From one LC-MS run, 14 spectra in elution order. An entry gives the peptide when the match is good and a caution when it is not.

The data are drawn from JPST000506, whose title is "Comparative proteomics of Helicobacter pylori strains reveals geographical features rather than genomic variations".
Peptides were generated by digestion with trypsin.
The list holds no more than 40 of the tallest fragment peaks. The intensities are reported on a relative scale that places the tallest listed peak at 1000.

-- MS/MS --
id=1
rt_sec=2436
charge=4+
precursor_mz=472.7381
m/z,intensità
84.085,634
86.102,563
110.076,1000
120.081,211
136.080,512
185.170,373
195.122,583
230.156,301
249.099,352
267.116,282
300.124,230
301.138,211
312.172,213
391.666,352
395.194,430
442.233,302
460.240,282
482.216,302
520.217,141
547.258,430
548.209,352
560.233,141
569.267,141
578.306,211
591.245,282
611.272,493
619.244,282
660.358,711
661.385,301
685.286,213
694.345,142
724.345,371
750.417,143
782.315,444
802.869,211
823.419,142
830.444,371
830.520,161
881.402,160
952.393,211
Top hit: IVAYHESGHAVISEM[Oxidation]TK
Reliability: fairly confident, 90%
Mods: oxidation on M15
Calculated mass: 1886.9196 Da
Backbone bonds with an ion: 5 of 16
Order not shown by the fragments: I1-A3, Y4-A10, S13-E14, M15-K17
Identified fragments: {"611.272": "y_5", "395.194": "y_3", "724.345": "y_6", "460.240": "y_4-64", "802.869": "y_14(2+)", "823.419": "y_7"}

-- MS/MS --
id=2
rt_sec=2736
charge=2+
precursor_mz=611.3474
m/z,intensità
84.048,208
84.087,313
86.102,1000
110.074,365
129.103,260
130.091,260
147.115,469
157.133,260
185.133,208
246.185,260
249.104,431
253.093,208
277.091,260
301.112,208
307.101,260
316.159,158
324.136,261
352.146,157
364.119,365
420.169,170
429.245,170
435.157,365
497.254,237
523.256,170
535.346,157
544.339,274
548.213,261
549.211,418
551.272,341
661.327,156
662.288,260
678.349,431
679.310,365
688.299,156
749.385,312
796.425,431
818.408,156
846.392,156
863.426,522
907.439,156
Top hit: ALIQHDANIVK
Reliability: confident, 99%
Mods: none
Calculated mass: 1220.6877 Da
Backbone bonds with an ion: 4 of 10
Order not shown by the fragments: A1-Q4, H5-D6, I9-K11
Identified fragments: {"863.426": "b_8", "678.349": "b_6", "796.425": "y_7", "749.385": "b_7", "544.339": "y_5", "157.133": "a_2", "301.112": "int. DAN", "661.327": "b_6-17"}

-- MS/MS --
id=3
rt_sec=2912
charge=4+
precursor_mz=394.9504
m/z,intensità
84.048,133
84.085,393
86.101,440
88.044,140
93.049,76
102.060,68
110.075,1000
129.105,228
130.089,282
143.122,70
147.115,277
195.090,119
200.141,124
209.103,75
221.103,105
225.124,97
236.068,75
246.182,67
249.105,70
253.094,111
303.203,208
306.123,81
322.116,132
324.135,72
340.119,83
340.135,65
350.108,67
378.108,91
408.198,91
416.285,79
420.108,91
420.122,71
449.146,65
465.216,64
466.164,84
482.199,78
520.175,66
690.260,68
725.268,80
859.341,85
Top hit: DSDHAAQHGIELGVK
Reliability: fairly confident, 90%
Mods: none
Calculated mass: 1575.7641 Da
Backbone bonds with an ion: 4 of 14
Order not shown by the fragments: D1-E11
Identified fragments: {"147.115": "y_1", "303.203": "y_3", "416.285": "y_4", "246.182": "y_2"}

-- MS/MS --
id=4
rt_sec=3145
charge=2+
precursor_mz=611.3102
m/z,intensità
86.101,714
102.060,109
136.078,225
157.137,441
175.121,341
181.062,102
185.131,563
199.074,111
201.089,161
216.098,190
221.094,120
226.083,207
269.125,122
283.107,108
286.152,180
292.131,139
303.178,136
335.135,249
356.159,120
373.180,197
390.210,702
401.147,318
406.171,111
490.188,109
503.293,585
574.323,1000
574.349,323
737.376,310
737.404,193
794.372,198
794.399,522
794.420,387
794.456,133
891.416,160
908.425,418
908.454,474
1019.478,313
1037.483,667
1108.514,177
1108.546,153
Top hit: LAENGYAISQR
Reliability: confident, 99%
Mods: none
Calculated mass: 1220.6149 Da
Backbone bonds with an ion: 10 of 10
Order not shown by the fragments: none
Identified fragments: {"574.323": "y_5", "390.210": "y_3", "1037.483": "y_9", "503.293": "y_4", "185.131": "b_2", "908.454": "y_8", "157.137": "a_2", "794.420": "y_7", "175.121": "y_1", "1019.478": "y_9-18", "335.135": "int. NGY", "136.078": "imm Y", "373.180": "y_3-17", "737.404": "y_6", "216.098": "int. SQ", "286.152": "y_2-17", "201.089": "int. AE", "891.416": "y_8-17", "1108.546": "y_10", "292.131": "int. GYA", "303.178": "y_2", "221.094": "int. GY", "406.171": "int. NGYA"}

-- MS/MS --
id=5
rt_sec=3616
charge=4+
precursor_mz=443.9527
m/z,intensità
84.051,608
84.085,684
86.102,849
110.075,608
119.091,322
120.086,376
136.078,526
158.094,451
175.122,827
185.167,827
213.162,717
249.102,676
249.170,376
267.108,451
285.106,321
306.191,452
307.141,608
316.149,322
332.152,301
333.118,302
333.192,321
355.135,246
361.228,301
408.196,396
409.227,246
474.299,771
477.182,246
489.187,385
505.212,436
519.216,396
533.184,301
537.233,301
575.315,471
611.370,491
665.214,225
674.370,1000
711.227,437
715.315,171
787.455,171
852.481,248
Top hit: EHM[Oxidation]HC[Carbamidomethyl]IEIAVETC[Carbamidomethyl]K
Reliability: fairly confident, 90%
Mods: oxidation on M3, carbamidomethylation on C5 and carbamidomethylation on C13
Calculated mass: 1771.7692 Da
Backbone bonds with an ion: 6 of 13
Order not shown by the fragments: E1-H2, M3-C5, I6-E7, I8-V10, C13-K14
Identified fragments: {"249.102": "b_2-18", "307.141": "y_2", "267.108": "b_2", "711.227": "b_5", "408.196": "y_3", "519.216": "y_4-18", "533.184": "b_4-18", "537.233": "y_4", "477.182": "b_7(2+)"}

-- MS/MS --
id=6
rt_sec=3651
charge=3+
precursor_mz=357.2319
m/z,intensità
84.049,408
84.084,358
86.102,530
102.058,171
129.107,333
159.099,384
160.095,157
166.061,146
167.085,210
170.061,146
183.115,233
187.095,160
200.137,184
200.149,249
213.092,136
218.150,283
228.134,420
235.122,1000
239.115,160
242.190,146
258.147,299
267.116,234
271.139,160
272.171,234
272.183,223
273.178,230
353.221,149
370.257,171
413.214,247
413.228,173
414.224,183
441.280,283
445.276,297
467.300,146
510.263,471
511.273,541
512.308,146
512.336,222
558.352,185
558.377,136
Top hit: VKIRQNLAK
Reliability: fairly confident, 85%
Mods: none
Calculated mass: 1068.6768 Da
Backbone bonds with an ion: 2 of 8
Order not shown by the fragments: V1-Q5, N6-L7, A8-K9
Identified fragments: {"445.276": "y_4", "218.150": "y_2", "200.137": "y_2-18"}

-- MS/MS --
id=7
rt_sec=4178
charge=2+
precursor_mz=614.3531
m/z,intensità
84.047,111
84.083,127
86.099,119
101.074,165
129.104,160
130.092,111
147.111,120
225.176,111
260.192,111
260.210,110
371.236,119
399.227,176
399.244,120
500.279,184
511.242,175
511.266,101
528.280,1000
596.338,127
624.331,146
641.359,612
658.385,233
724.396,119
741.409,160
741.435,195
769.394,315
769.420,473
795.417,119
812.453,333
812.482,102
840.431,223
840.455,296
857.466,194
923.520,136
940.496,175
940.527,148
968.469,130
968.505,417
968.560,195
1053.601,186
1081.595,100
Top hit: RLEEIQAQLK
Reliability: confident, 99%
Mods: none
Calculated mass: 1226.6983 Da
Backbone bonds with an ion: 6 of 9
Order not shown by the fragments: R1-E4
Identified fragments: {"528.280": "b_4", "641.359": "b_5", "769.420": "b_6", "968.505": "b_8", "812.453": "y_7-17", "840.455": "b_7", "1053.601": "y_9-18", "500.279": "a_4", "511.242": "b_4-17", "940.496": "y_8-18", "624.331": "b_5-17", "147.111": "y_1", "86.099": "imm L/I", "371.236": "a_3", "260.192": "y_2", "1081.595": "b_9"}

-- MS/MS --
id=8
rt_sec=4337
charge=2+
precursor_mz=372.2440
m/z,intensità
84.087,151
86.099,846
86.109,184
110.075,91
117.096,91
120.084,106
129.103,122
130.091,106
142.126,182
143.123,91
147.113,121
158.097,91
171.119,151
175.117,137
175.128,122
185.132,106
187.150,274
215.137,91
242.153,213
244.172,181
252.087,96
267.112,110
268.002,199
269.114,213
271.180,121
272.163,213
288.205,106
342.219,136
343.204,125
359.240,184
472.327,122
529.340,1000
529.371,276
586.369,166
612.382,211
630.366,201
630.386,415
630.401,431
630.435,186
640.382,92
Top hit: ITGLAIR
Reliability: confident, 99%
Mods: none
Calculated mass: 742.4701 Da
Backbone bonds with an ion: 6 of 6
Order not shown by the fragments: none
Identified fragments: {"529.340": "y_5", "86.099": "imm L/I", "630.386": "y_6", "272.163": "b_3", "612.382": "y_6-18", "359.240": "y_3", "175.117": "y_1", "342.219": "y_3-17", "472.327": "y_4", "271.180": "y_2-17", "288.205": "y_2", "215.137": "b_2"}

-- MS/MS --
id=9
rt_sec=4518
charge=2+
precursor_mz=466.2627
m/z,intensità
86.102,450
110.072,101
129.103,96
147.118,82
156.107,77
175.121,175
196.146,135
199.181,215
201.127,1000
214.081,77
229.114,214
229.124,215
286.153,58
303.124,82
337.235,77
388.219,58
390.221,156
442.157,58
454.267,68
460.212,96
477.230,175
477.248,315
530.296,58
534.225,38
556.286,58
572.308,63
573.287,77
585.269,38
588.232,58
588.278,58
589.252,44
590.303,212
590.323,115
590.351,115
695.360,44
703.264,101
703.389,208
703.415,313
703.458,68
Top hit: DILLSSGAR
Reliability: fairly confident, 95%
Mods: none
Calculated mass: 930.5134 Da
Backbone bonds with an ion: 4 of 8
Order not shown by the fragments: D1-I2, S5-A8
Identified fragments: {"201.127": "a_2", "477.248": "y_5", "703.415": "y_7", "229.114": "b_2", "175.121": "y_1", "590.323": "y_6", "460.212": "y_5-17", "572.308": "y_6-18", "286.153": "y_3-17"}

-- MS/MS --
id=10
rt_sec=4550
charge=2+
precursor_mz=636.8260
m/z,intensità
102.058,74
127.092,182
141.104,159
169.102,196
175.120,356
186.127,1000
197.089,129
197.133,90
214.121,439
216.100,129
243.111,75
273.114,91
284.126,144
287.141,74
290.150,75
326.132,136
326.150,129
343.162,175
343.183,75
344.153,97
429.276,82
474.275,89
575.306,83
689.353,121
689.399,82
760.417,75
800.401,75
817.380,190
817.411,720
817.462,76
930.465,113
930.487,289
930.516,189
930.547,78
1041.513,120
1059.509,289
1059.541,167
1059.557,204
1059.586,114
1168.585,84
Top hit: NVEIGANTAIDR
Reliability: confident, 99%
Mods: none
Calculated mass: 1271.6470 Da
Backbone bonds with an ion: 8 of 11
Order not shown by the fragments: N1-V2, G5-A6, A9-I10
Identified fragments: {"186.127": "a_2", "817.411": "y_8", "214.121": "b_2", "175.120": "y_1", "930.487": "y_9", "343.162": "b_3", "1059.541": "y_10", "326.132": "b_3-17", "197.089": "b_2-17", "689.353": "y_6", "1041.513": "y_10-18", "474.275": "y_4", "575.306": "y_5", "290.150": "y_2", "243.111": "int. GAN", "800.401": "y_8-17"}

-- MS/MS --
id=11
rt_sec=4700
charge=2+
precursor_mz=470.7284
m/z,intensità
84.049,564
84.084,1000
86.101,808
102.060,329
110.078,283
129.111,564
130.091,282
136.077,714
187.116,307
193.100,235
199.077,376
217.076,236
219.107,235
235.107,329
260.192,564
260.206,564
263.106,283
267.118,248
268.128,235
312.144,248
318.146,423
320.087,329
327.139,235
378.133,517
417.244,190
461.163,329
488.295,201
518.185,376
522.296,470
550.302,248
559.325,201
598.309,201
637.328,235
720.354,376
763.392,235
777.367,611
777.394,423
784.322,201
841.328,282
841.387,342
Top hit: VGM[Oxidation]DFDLK
Reliability: fairly confident, 90%
Mods: oxidation on M3
Calculated mass: 939.4372 Da
Backbone bonds with an ion: 4 of 7
Order not shown by the fragments: G2-M3, F5-D6, L7-K8
Identified fragments: {"260.192": "y_2", "522.296": "y_4", "720.354": "y_6-64", "841.387": "y_7", "637.328": "y_5"}

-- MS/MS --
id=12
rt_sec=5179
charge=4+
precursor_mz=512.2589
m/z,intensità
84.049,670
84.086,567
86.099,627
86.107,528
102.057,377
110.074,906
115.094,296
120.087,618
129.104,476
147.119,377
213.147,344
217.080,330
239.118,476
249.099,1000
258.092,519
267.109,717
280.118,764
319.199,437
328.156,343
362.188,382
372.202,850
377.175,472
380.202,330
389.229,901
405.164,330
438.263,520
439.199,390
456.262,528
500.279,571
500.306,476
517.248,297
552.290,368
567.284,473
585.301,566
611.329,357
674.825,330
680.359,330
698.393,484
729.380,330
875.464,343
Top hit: RTNKPC[Carbamidomethyl]FESEVLEHTAK
Reliability: tentative, 50%
Runners-up: RTNKPC[Carbamidomethyl]FESEVLEHATK (tentative, 40%)
The evidence is split between these peptides.
Identified fragments for the first candidate: {"110.074": "imm H", "372.202": "b_3", "86.099": "imm L/I", "585.301": "y_5", "456.262": "y_4", "698.393": "y_6", "129.104": "y_1-18", "500.306": "b_4", "567.284": "y_5-18", "319.199": "y_3", "439.199": "int. EHTA", "102.057": "imm E", "405.164": "int. PC[Carbamidomethyl]F", "674.825": "b_11(2+)", "680.359": "y_6-18", "517.248": "b_8(2+)"}

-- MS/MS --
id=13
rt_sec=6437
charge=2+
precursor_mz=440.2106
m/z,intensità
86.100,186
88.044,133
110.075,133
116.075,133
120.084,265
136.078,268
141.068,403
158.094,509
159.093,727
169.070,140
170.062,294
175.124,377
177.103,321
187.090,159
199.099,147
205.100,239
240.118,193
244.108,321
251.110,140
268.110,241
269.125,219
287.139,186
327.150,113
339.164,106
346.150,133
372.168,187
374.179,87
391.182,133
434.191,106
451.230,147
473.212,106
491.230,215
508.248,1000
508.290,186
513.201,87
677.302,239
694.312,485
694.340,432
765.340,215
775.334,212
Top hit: NAWGFER
Reliability: leaning, 80%
Identified fragments: {"508.248": "y_4", "159.093": "imm W", "158.094": "a_2", "694.340": "y_5", "244.108": "int. WG", "120.084": "imm F", "677.302": "y_5-17", "491.230": "y_4-17", "372.168": "b_3", "287.139": "y_2-17", "451.230": "y_3", "374.179": "y_6-18(2+)"}

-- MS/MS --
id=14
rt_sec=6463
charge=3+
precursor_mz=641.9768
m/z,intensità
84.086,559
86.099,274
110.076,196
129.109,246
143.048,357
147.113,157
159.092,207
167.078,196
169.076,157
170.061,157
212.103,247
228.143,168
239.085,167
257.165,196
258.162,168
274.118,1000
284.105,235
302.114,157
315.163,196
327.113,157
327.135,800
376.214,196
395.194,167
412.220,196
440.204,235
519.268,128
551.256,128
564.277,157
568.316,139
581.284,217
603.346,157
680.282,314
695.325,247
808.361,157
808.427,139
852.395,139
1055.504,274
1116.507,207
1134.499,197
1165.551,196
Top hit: DWPNDIKDEHANITQK
Reliability: fairly confident, 90%
Mods: none
Calculated mass: 1922.9123 Da
Backbone bonds with an ion: 5 of 15
Order not shown by the fragments: D1-W2, P3-K7, D8-A11, N12-I13, T14-Q15
Identified fragments: {"274.118": "a_2", "86.099": "imm L/I", "1055.504": "y_9", "284.105": "b_2-18", "159.092": "imm W", "376.214": "y_3", "147.113": "y_1", "302.114": "b_2", "603.346": "y_5", "852.395": "b_7-17"}